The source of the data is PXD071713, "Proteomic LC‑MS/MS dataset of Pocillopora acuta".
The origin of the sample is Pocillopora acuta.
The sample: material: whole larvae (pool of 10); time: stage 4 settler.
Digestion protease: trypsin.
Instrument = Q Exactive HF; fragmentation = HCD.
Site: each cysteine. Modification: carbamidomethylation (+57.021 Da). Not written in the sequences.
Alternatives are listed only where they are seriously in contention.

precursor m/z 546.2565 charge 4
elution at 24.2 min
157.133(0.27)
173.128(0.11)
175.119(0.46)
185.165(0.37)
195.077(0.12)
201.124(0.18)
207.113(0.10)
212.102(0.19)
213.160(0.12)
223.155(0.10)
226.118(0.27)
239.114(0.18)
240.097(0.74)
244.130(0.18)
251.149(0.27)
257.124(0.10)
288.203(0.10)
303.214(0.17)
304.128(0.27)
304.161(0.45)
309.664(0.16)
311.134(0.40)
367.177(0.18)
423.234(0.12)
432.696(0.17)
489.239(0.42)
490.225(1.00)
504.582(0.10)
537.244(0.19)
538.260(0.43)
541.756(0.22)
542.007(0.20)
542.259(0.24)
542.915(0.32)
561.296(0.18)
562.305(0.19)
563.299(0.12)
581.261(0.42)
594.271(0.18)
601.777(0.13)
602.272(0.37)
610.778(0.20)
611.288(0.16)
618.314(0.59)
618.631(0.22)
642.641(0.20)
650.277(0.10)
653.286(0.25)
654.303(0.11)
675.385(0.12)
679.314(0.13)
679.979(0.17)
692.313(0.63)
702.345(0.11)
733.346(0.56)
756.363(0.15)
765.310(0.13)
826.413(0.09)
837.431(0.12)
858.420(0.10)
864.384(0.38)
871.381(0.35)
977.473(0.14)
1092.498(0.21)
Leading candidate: QQALDDKYQDLMDKGEER (confident)
Elemental formula: C90H144N26O35S | Cleavages seen: 14 of 17 | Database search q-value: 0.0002 | Measured neutral mass: 2180.997 Da | Residues whose order the peaks leave open: A3-L4, G15-E16
Marked peaks: 175.119 -> y1, 239.114 -> b2-H2O, 240.097 -> b2-NH3, 244.130 -> internal DK, 257.124 -> b2, 304.161 -> y2, 309.664 -> y5(2+), 311.134 -> b3-NH3, 367.177 -> y6(2+), 423.234 -> b4-H2O, 432.696 -> y7(2+), 489.239 -> y8(2+), 490.225 -> y4, 504.582 -> y12(3+), 537.244 -> b9-NH3(2+), 538.260 -> b5-H2O, 541.756 -> p-H2O(4+), 542.007 -> p-NH3(4+), 542.259 -> p-NH3(4+) M+1, 542.915 -> y13(3+), 581.261 -> y14(3+), 594.271 -> b10-H2O(2+), 601.777 -> y10-H2O(2+), 602.272 -> y10-NH3(2+), 610.778 -> y10(2+), 618.314 -> y5, 642.641 -> y16(3+), 653.286 -> b6-H2O, 692.313 -> y11(2+), 733.346 -> y6, 756.363 -> y12(2+), 864.384 -> y7, 871.381 -> y14(2+), 977.473 -> y8, 1092.498 -> y9